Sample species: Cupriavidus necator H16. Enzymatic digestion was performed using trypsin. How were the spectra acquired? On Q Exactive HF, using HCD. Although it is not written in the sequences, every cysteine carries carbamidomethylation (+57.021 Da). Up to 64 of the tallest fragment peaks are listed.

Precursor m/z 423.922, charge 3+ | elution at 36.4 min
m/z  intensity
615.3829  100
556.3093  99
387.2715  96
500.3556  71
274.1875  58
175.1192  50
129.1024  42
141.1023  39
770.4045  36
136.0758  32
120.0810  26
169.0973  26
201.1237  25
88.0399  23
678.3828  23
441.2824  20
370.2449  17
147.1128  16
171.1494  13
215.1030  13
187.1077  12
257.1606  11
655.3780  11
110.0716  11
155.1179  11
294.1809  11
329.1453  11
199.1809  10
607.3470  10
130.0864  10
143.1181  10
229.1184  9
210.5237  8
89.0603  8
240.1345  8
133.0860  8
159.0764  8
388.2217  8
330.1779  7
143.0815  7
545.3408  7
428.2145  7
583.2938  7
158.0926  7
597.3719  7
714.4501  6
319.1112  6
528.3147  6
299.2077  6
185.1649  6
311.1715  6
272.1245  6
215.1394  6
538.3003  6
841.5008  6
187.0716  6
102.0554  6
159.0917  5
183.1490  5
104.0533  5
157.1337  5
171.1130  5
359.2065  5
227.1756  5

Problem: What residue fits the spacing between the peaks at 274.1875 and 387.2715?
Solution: Peak-to-peak difference 113.0840; matches leucine or isoleucine (L/I), residue mass 113.0841.

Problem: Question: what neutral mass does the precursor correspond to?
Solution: Multiplying (m/z − 1.00728) by 3 gives a neutral mass of 1268.744 Da.

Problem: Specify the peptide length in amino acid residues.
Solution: 12 residues.

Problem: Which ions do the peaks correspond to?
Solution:
ion	m/z
imm. D	88.0399
b3-H2O^2	141.1023
internal AA	143.0815
internal VA-CO	143.1181
y1-NH3	158.0926
internal AD-CO	159.0764
internal VA	171.1130
y1	175.1192
internal AD	187.0716
internal DV-CO	187.1077
internal LL-CO	199.1809
internal DL-CO	201.1237
internal DV	215.1030
internal LL	227.1756
internal DL	229.1184
y2-NH3	257.1606
y2	274.1875
b3	299.2077
internal AAAD	329.1453
b4	370.2449
y3	387.2715
b5	441.2824
y4	500.3556
a6	528.3147
b6-H2O	538.3003
b6	556.3093
y5-H2O	597.3719
y5	615.3829
b7	655.3780
y6	714.4501
b8	770.4045

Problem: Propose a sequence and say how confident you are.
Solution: KVAAADVDLLVR (near certain)

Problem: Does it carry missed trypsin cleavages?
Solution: Yes, 1: after K1.

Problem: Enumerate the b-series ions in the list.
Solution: b3, b4, b5, b6, b7 and b8.